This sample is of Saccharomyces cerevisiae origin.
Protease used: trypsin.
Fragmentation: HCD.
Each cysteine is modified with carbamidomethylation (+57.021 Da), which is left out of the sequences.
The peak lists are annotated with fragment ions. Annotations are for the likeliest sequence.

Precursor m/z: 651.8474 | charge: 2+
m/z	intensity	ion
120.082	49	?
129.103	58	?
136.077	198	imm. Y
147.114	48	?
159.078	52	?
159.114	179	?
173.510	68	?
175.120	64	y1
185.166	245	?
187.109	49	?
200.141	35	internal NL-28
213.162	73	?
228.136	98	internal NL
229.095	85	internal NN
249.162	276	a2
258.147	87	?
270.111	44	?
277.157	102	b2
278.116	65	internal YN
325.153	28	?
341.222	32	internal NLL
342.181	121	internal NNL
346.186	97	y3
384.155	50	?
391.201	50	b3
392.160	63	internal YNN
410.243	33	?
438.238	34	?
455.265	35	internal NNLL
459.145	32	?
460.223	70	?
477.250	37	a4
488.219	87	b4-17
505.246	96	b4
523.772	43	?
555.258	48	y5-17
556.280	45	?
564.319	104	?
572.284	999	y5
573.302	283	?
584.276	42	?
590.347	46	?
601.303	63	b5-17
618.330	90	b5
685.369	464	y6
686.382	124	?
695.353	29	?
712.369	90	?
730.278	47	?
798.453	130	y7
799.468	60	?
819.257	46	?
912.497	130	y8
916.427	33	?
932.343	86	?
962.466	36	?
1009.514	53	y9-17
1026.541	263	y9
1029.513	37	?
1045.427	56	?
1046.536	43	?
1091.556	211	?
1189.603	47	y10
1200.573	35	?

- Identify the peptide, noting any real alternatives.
  IYNNLLPEGNR, confident

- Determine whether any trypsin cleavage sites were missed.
  The peptide contains none.